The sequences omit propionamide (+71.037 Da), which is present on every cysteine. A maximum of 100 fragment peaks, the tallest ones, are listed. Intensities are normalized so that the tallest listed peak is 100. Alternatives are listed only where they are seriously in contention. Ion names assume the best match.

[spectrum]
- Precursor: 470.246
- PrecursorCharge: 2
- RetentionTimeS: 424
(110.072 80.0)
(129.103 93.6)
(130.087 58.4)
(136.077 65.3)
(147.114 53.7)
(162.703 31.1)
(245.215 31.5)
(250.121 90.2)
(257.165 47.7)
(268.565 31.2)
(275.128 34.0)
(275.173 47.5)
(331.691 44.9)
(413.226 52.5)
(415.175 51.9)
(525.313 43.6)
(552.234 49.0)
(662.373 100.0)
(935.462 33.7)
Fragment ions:
imm. H: 110.072
y1-H2O: 129.103
y1-NH3: 130.087
imm. Y: 136.077
y1: 147.114
a2: 250.121
internal HH: 275.128
y2: 275.173
y5 2+: 331.691
y6 2+: 413.226
b3: 415.175
y4: 525.313
b4: 552.234
y5: 662.373
Top candidate: NYHHIQK - very strong
Chemical formula: C42H62N14O11; Bonds covered: 6 of 6; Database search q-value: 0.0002; Observed mass: 938.477 Da

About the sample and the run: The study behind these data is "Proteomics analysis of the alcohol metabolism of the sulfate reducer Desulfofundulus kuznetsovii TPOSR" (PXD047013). The sample derives from Desulfofundulus sp. TPOSR. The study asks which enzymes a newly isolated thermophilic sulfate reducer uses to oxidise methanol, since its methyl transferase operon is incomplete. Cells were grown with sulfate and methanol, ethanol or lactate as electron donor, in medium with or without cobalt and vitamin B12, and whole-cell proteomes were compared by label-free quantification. Sample conditions: strain: TPOSR (DSM 110707); genome: GCF_011393055.1; material: cells; treatment: lactate (20 mM) as electron donor; time: mid-exponential phase. Protease used: trypsin. Mass spectrometer: Orbitrap Exploris 480. Fragmentation method: HCD.